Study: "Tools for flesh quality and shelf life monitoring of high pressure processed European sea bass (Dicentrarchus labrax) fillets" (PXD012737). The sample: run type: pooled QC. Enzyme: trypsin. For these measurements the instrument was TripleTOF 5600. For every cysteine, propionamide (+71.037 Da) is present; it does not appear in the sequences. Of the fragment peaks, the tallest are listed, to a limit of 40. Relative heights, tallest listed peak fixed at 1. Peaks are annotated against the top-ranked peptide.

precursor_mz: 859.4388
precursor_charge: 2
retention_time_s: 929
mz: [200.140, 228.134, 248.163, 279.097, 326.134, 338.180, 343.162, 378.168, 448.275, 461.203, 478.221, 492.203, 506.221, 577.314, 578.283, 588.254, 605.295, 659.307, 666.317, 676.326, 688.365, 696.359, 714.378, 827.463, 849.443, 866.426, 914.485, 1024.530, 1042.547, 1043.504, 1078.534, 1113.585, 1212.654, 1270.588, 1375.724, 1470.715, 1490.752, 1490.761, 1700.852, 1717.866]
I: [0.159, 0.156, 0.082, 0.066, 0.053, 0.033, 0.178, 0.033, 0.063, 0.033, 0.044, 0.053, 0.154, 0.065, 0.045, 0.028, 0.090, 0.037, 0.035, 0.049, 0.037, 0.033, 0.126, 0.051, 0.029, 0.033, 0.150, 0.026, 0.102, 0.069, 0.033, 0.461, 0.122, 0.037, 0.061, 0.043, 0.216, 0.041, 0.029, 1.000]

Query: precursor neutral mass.
M = (m/z − 1.00728) × 2 = 1716.863 Da.

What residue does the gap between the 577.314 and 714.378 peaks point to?
The match is histidine (H): gap 137.064, residue mass 137.059.

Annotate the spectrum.
ion	m/z
y2 +TK	248.163
y4 +TV	448.275
y5 +E	577.314
y6 +H	714.378
y7 +I	827.463
y8 +S	914.485
y9 +Q	1042.547
y10 +A	1113.585
y11 +V	1212.654
y12 +Y	1375.724
y12²⁺	688.365
y13 +D	1490.752
b2 +NI	228.134
b3 +D	343.162
b4 +Y	506.221
b5 +V	605.295
b6 +A	676.326
b11	1270.588
b13 +TV	1470.715
y6-H2O	696.359
y9-H2O	1024.530
b3-NH3	326.134
b6-NH3	659.307
a2	200.140
parent	1717.866
DY internal	279.097
SIH internal	338.180

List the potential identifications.
NIDYVAQSIHETVTK
Certainty: 99%

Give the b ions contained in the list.
b2, b3, b4, b5, b6, b11 and b13.

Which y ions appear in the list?
y2, y4, y5, y6, y7, y8, y9, y10, y11, y12 and y13.

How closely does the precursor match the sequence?
Error -3.0 ppm vs. calculated m/z 859.4414.

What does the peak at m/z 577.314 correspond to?
The ion at m/z 577.314 is y5, corresponding to the last 5 residues (ETVTK), charge 1+.